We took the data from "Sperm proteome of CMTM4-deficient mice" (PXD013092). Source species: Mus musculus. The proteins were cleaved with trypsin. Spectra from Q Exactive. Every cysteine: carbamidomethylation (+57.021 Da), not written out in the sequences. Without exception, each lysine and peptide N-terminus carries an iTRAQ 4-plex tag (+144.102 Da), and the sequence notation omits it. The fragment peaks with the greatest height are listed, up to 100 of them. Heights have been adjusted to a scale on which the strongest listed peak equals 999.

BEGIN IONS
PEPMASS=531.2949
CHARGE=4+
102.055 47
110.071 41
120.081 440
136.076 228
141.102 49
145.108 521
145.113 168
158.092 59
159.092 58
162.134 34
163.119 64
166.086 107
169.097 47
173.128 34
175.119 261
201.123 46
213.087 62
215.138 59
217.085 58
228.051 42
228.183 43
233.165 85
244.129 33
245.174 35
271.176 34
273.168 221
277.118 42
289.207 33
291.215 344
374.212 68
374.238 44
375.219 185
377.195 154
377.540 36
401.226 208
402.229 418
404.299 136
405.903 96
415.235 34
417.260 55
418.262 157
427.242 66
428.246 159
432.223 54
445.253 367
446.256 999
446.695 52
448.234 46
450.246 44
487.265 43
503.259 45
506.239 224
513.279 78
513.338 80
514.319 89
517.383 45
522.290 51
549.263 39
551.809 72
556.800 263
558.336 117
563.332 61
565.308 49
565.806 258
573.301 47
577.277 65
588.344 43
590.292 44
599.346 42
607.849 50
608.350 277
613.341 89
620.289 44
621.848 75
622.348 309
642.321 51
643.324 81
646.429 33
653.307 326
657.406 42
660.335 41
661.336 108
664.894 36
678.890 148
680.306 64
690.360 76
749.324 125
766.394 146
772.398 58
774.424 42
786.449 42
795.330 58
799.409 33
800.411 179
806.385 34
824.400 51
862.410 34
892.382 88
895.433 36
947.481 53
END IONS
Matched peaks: y1 +R 175.119; y3 +AM 377.195; y4 +E 506.239; y5 +F 653.307; y6 +L 766.394; b6(2+) 522.290; b7(2+) +S 565.806; b7(3+) 377.540; b8(2+) +L 622.348; b8(3+) 415.235; b9(2+) +L 678.890; y1-NH3 158.092; y11-H2O(2+) 660.335; b7-H2O(2+) 556.800; b8-H2O(2+) 613.341; immonium E 102.055; immonium F 120.081; whole tag 145.108
Proposed sequence: DRPKEESLLLFEAMR (prob. 99%)
Modified residues: only the fixed ones | Precursor error: +0.4 ppm | Bond coverage: 8 of 14 | Protein match: Glutamine--tRNA ligase (Qars1, Q8BML9) | Protein positions: 377-391